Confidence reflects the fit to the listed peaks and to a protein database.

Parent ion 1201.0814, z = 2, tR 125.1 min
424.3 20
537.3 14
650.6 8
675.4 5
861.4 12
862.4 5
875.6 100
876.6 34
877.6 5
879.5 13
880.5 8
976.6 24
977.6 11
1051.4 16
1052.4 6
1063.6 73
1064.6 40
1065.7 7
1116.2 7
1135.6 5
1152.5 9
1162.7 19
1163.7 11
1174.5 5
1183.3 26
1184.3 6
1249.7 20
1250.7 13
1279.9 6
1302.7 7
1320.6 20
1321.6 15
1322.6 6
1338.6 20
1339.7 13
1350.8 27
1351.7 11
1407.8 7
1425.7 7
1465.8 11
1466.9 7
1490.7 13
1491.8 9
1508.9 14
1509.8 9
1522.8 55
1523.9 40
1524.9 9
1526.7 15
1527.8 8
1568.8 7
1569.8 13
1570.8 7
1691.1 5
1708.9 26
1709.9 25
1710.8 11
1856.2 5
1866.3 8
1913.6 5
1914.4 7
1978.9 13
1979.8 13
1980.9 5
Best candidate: IGC[Carbamidomethyl]ASGFWGDTSVSTPQLIYGGK 99%
Modified residues: carbamidomethylation on C3; Cleavages seen: 13 of 22; Observed mass: 2400.148 Da
Identified fragments: {"y4": 424.3, "y5": 537.3, "y6": 650.6, "b7-H2O": 675.4, "b8-H2O": 861.4, "y8": 875.6, "y8 isotope": 876.6, "b8": 879.5, "b8 isotope": 880.5, "y9": 976.6, "y9 isotope": 977.6, "b10": 1051.4, "b10 isotope": 1052.4, "y10": 1063.6, "y10 isotope": 1064.6, "y21++": 1116.2, "b11": 1152.5, "y11": 1162.7, "y11 isotope": 1163.7, "y12": 1249.7, "y12 isotope": 1250.7, "b13-H2O": 1320.6, "b13-H2O isotope": 1321.6, "b13": 1338.6, "b13 isotope": 1339.7, "y13": 1350.8, "y13 isotope": 1351.7, "b14": 1425.7, "y14": 1465.8, "y14 isotope": 1466.9, "y15": 1522.8, "y15 isotope": 1523.9, "b15": 1526.7, "b15 isotope": 1527.8, "y16": 1708.9, "y16 isotope": 1709.9}

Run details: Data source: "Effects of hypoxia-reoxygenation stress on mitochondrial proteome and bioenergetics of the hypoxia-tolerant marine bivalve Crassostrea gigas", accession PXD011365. In terms of species, the sample is from Magallana gigas. The sample: material: gill mitochondria; extract: phosphoprotein-enriched mitochondrial proteins. The digest was prepared with trypsin. Fragmentation = CID. Fragment masses are of low resolution, good to about 0.5 m/z.